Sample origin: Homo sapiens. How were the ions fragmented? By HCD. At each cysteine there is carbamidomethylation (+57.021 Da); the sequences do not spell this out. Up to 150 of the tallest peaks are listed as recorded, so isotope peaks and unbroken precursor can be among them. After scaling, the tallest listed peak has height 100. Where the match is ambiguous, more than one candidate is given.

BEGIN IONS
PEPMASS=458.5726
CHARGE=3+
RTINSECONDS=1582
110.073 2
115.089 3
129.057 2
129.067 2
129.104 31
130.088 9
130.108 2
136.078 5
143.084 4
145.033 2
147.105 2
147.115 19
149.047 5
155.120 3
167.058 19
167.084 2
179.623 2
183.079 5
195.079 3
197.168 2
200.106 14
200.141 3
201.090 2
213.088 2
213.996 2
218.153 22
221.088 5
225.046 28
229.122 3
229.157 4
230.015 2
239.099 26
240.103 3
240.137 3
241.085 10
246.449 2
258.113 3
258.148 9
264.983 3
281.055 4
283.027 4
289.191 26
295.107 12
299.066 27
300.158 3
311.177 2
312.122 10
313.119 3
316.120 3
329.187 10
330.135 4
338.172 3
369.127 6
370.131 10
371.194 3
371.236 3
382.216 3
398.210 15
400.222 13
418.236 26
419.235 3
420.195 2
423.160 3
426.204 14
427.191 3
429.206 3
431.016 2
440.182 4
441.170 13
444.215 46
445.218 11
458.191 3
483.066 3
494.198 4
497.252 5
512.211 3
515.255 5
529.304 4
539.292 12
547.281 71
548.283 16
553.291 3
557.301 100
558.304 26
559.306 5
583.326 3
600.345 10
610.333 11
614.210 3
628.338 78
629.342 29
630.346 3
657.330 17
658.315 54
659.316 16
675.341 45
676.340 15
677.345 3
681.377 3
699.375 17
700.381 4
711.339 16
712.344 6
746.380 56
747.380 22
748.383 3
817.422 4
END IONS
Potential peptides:
#1 KEADLAAQEEAAK (99%)
Molecular formula: C57H96N16O23
Theoretical neutral mass: 1372.6834 Da
Mass error: +9.1 ppm
Species: Homo sapiens
Precursor neutral mass: 1372.696 Da
Order taken from the database: K1-E2
Peak labels: 147.115 -> y(1), 218.153 -> y(2), 289.191 -> y(3), 418.236 -> y(4), 547.281 -> y(5), 675.341 -> y(6), 338.172 -> y(6)++, 746.380 -> y(7), 817.422 -> y(8), 258.148 -> b(2), 329.187 -> b(3), 444.215 -> b(4), 557.301 -> b(5), 628.338 -> b(6), 699.375 -> b(7), 129.104 -> y(1)-H2O, 130.088 -> y(1)-NH3, 200.141 -> y(2)-H2O, 400.222 -> y(4)-H2O, 657.330 -> y(6)-H2O, 658.315 -> y(6)-NH3, 240.137 -> b(2)-H2O, 311.177 -> b(3)-H2O, 426.204 -> b(4)-H2O, 427.191 -> b(4)-NH3, 539.292 -> b(5)-H2O, 610.333 -> b(6)-H2O, 529.304 -> a(5), 600.345 -> a(6), 115.089 -> int(AA-CO), 143.084 -> int(AA), 183.079 -> int(EA-H2O), 200.106 -> int(AQ), 201.090 -> int(EA), 229.122 -> int(DL), 240.103 -> int(QE-H2O), 258.113 -> int(QE), 300.158 -> int(ADL), 312.122 -> int(EEA-H2O), 316.120 -> int(EAD), 330.135 -> int(EEA), 429.206 -> int(EADL), 458.191 -> int(AQEE), 130.108 -> y(1)-H2O iso1, 419.235 -> y(4) iso1, 445.218 -> b(4) iso1, 548.283 -> y(5) iso1, 558.304 -> b(5) iso1, 559.306 -> b(5) iso2, 629.342 -> b(6) iso1, 630.346 -> b(6) iso2, 659.316 -> y(6)-NH3 iso1, 676.340 -> y(6) iso1, 677.345 -> y(6) iso2, 700.381 -> b(7) iso1, 747.380 -> y(7) iso1, 748.383 -> y(7) iso2